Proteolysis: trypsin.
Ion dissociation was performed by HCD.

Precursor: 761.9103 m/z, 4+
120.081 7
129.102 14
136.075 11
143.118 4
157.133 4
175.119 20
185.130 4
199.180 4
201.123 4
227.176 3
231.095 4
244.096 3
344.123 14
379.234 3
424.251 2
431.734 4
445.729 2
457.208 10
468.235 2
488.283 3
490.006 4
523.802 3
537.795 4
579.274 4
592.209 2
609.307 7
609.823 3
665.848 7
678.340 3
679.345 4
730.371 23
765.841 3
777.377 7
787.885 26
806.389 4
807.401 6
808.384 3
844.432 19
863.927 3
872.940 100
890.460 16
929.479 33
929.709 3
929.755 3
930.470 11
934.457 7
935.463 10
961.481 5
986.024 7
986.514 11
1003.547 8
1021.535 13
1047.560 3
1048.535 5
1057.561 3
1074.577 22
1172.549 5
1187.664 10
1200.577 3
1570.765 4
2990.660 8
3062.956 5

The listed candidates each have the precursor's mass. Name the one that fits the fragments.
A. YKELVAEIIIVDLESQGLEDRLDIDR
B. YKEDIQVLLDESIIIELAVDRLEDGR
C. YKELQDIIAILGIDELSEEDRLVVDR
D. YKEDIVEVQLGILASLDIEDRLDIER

Option: C; peptide: YKELQDIIAILGIDELSEEDRLVVDR.

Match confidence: 95%
Identified fragments:
m/z 136.08: Y immonium
m/z 157.13: internal IA-CO
m/z 175.12: y1+
m/z 185.13: internal IA
m/z 199.18: internal II-CO
m/z 201.12: internal LS
m/z 227.18: internal II
m/z 379.23: y6++
m/z 445.73: b7++
m/z 488.28: y4+
m/z 537.80: b9++
m/z 609.31: y10++
m/z 665.85: y11++
m/z 730.37: y12++
m/z 777.38: b6+
m/z 787.89: y13++
m/z 844.43: y14++
m/z 863.93: y15-H2O++
m/z 872.94: y15++
m/z 890.46: b7+
m/z 929.48: y16++
m/z 986.02: y17++
m/z 986.51: b8-NH3+
m/z 1003.55: b8+
m/z 1021.54: y18++
m/z 1057.56: b9-NH3+
m/z 1074.58: b9+
m/z 1187.66: b10+
m/z 1200.58: y10-NH3+